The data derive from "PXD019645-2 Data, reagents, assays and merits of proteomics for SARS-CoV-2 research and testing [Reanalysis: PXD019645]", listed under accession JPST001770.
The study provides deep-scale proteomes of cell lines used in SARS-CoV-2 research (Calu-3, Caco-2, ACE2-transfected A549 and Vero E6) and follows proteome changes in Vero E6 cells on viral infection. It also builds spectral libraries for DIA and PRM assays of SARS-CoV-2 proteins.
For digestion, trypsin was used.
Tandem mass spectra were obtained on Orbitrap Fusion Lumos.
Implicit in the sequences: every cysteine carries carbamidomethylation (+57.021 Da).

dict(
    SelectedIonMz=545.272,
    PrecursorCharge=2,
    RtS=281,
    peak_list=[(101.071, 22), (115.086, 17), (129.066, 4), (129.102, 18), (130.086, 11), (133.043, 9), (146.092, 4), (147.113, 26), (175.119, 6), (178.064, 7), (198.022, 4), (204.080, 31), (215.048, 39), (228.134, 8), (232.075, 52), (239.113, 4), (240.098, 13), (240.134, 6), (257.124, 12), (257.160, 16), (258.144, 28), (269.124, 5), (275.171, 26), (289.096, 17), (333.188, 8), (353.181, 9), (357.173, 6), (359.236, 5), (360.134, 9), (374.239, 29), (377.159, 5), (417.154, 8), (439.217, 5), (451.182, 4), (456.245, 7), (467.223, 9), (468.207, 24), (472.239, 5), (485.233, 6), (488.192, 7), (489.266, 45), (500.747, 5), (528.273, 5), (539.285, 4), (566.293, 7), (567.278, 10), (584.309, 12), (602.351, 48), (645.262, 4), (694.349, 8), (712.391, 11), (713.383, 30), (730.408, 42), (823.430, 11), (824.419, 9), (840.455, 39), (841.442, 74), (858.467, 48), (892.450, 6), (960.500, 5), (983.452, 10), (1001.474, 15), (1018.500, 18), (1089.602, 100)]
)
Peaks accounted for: 147.113 is y1, 275.171 is y2, 374.239 is y3, 489.266 is y4, 602.351 is y5, 730.408 is y6, 858.467 is y7, 1018.500 is y8, 232.075 is b2, 360.134 is b3, 488.192 is b4, 129.102 is y1-H2O, 130.086 is y1-NH3, 257.160 is y2-H2O, 258.144 is y2-NH3, 472.239 is y4-NH3, 712.391 is y6-H2O, 713.383 is y6-NH3, 840.455 is y7-H2O, 841.442 is y7-NH3, 1001.474 is y8-NH3, 500.747 is y8-H2O^2, 204.080 is a2, 228.134 is VQ internal, 257.124 is QQ internal, 289.096 is CQ internal, 357.173 is QLD internal, 417.154 is CQQ internal, 456.245 is QLDV internal, 485.233 is QQLD internal, 101.071 is imm. Q, 133.043 is imm. C(cam)
Top candidate: ACQQLDVQK
Match probability: 99%
Modified residues: only the fixed ones
Formula: C44H76N14O16S
Precursor neutral mass: 1088.529 Da
Order not shown by the fragments: none